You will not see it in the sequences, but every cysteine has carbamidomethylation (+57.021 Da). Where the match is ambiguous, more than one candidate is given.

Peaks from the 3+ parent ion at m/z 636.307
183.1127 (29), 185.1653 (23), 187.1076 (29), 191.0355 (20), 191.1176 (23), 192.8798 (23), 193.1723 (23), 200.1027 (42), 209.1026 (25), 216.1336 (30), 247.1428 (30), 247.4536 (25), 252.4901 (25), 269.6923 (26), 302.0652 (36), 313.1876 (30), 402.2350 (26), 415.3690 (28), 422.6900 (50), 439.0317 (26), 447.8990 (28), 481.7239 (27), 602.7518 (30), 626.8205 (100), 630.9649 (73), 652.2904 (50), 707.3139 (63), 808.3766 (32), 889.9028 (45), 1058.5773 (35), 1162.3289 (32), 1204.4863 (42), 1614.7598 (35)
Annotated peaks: [(707.3139, "y6"), (422.6900, "y7^2"), (1204.4863, "y11"), (602.7518, "y11^2"), (652.2904, "y12^2"), (808.3766, "y15^2"), (889.9028, "y16^2"), (313.1876, "internal AQL")]
Sequence: KYAQLVSDASHGCVTDR
Certainty: 0.90
Elemental formula: C79H127N25O28S
Bond coverage: 6 of 16
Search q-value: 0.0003
Measured neutral mass: 1905.899 Da
Stretches of unproven order: A3-L5, S7-S10, G12-R17

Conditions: Sample origin: Thermochaetoides thermophila. The sample: material: purified mitochondrial complex I. enzyme=trypsin. The peptide ions were fragmented by HCD; the mass spectrometer was Orbitrap Fusion Lumos.